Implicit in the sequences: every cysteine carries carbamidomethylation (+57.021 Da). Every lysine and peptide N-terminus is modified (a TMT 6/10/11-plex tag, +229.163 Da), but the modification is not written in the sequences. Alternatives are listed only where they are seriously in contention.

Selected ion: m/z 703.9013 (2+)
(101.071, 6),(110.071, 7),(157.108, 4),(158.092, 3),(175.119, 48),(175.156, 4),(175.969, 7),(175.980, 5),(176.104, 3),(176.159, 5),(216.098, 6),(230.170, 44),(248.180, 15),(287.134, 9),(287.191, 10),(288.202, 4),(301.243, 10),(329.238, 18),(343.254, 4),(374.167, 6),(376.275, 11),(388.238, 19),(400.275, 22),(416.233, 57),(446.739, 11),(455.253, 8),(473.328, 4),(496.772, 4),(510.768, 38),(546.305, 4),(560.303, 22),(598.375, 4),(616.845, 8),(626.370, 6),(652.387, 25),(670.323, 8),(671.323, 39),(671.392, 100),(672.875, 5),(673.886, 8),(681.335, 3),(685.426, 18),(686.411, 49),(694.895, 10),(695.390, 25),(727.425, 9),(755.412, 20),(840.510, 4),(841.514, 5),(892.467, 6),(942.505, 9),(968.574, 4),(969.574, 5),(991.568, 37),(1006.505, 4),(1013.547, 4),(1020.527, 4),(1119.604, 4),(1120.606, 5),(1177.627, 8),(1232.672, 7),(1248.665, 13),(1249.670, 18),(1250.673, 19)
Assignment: GEPIEHQVLR, 99%
PTMs: only the fixed ones
Calculated mass: 1405.7881 Da
Precursor error: -0.0 ppm
Intensity explained: 48%
Backbone bonds with an ion: 8 of 9
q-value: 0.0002
Source protein: Transcriptional regulator (DQK91_08735, A0A6P1ZJ02)
Residues: 7-16
Order not shown by the fragments: P3-I4
Assignments: 416.233 -> b2, 175.119 -> y1, 230.170 -> cleaved tag, 510.768 -> b7^2, 991.568 -> y8, 695.390 -> p-NH3^2, 652.387 -> y5, 560.303 -> b8^2, 755.412 -> b5, 388.238 -> a2, 446.739 -> b6^2, 287.191 -> b1, 694.895 -> p-H2O^2, 616.845 -> b9^2, 1232.672 -> b9, 110.071 -> imm. H, 892.467 -> b6, 101.071 -> imm. Q, 626.370 -> b4, 1120.606 -> y9, 1119.604 -> b8, 1020.527 -> b7, 288.202 -> y2, 157.108 -> y1-H2O, 598.375 -> a4, 158.092 -> y1-NH3

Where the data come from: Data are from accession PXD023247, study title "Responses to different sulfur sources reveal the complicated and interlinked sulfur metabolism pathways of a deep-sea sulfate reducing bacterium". Source organism: Oceanidesulfovibrio marinus. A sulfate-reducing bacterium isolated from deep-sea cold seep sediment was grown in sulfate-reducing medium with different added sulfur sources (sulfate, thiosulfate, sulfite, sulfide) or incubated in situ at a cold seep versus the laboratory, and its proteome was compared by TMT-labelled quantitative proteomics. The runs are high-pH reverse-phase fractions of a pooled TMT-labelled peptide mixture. Recorded for this sample: run type: fraction series; strain: CS1; material: cells. The digesting enzyme was trypsin. Peptides were fragmented with HCD and the spectra were recorded on Q Exactive Plus.